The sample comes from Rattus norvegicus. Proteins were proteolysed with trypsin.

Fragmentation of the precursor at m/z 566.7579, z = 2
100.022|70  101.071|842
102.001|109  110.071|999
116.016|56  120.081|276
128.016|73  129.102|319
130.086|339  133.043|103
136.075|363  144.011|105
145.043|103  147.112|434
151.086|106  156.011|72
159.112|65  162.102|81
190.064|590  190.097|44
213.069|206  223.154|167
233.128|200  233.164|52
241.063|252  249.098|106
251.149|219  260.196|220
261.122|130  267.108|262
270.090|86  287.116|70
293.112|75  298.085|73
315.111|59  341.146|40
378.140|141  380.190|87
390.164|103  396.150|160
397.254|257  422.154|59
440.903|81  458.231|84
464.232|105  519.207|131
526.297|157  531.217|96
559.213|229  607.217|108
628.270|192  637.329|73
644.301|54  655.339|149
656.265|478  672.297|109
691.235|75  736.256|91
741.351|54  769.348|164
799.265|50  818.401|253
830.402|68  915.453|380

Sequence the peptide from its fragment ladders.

The neutral mass of the precursor (m/z 566.7579, 2+) is 1131.501 Da.

y series (read from the C-terminus; start 19.018, water plus a proton):
y1 147.112: +128.094 = K
y2 260.196: +113.084 = L/I
y3 397.254: +137.058 = H
y4 526.297: +129.043 = E
y5 655.339: +129.042 = E
y6 818.401: +163.062 = Y
y7 915.453: +97.052 = P
Step from the final y ion to the whole peptide (MH+): 217.06 = C(+57.02) with the terminal +57.02

b series read N-terminus first; origin at a proton (1.007):
b ion 315.111: +314.104 = residues left unassigned
b ion 607.217: +292.106 = a mass that would fit E + Y
b ion 736.256: +129.039 = E
From the final b ion to the full peptide (MH+, water subtracted): 378.24 = residues left unassigned

The peptide in the match is (+57.02)-C(+57.02)PYEEHIK, at 1131.502 Da by calculation. The masses do not tell L from I, so that choice is not read from the ladders.

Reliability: 90%
Peak identities: 110.071 [immonium H], 129.102 [y1-H2O], 130.086 [y1-NH3], 133.043 [immonium C(cam)], 136.075 [immonium Y], 147.112 [y1], 190.064 [a1], 223.154 [int(HI-CO)], 233.128 [int(PY-CO)], 249.098 [int(EH-H2O)], 251.149 [int(HI)], 260.196 [y2], 261.122 [int(PY)], 267.108 [int(EH)], 287.116 [a2], 293.112 [int(YE)], 315.111 [b2], 378.140 [int(EEH-H2O)], 380.190 [int(EHI)], 390.164 [int(PYE)], 396.150 [int(EEH)], 397.254 [y3], 422.154 [int(YEE)], 458.231 [y7²⁺], 519.207 [int(PYEE)], 526.297 [y4], 559.213 [int(YEEH)], 607.217 [b4], 637.329 [y5-H2O], 655.339 [y5], 656.265 [int(PYEEH)], 736.256 [b5], 769.348 [int(PYEEHI)], 818.401 [y6], 915.453 [y7]